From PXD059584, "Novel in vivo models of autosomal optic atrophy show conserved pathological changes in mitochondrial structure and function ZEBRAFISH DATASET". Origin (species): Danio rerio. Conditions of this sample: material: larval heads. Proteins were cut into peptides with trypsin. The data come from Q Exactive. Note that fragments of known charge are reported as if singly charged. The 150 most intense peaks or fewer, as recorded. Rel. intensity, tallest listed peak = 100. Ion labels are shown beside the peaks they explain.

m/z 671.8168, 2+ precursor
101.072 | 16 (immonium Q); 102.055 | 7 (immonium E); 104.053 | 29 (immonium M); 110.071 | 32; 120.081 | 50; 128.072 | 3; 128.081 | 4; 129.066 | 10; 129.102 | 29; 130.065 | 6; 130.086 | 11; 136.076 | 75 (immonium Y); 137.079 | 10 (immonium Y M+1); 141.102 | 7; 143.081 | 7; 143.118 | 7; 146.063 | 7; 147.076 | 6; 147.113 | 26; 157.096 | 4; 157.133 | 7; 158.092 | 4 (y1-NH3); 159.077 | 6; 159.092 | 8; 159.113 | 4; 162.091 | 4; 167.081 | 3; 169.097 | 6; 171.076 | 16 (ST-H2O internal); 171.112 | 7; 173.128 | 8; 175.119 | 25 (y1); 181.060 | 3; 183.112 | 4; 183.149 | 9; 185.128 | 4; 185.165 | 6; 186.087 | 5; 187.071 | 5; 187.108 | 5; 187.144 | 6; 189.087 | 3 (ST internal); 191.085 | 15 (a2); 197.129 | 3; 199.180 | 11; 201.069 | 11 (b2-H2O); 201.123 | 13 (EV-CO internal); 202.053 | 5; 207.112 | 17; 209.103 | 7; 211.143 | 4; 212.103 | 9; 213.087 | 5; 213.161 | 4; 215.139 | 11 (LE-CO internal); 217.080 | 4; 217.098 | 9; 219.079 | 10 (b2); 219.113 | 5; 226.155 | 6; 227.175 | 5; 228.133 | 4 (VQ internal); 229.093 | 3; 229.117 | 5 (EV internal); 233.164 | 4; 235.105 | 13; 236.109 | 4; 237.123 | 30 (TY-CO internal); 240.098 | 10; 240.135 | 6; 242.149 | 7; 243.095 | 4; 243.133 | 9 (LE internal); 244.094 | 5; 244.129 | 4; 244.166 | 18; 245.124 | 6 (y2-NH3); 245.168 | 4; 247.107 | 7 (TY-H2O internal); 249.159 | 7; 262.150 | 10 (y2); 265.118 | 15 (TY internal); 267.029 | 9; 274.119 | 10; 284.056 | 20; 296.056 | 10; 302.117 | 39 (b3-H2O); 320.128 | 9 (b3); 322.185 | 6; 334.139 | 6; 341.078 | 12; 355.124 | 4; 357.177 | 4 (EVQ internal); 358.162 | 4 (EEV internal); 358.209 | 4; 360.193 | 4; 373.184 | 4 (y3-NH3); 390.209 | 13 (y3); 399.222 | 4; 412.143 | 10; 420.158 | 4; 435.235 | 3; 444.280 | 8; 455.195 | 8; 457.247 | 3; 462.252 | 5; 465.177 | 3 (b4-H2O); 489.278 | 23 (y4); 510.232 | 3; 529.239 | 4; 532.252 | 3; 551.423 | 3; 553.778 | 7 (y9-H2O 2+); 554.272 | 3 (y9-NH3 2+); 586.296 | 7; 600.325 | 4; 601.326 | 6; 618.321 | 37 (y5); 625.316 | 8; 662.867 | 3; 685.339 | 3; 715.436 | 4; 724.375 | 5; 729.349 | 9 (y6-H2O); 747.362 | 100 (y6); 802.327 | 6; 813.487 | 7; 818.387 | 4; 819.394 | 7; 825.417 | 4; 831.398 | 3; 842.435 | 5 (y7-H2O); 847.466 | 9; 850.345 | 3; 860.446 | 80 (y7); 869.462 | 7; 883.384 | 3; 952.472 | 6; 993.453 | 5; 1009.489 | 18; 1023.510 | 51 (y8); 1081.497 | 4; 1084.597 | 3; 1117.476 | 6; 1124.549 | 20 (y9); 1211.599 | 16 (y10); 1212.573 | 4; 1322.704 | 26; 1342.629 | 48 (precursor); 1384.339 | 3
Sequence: MSTYLEEVQSR (99%)
Modified residues: none
Theoretical neutral mass: 1341.6235 Da
Matched intensity: 50%
Backbone bonds with an ion: 10 of 10
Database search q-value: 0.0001
Source protein: Apolipoprotein Ea (apoea, Q503V2)
Position in protein: 163-173
Species: Danio rerio
Precursor neutral mass: 1341.619 Da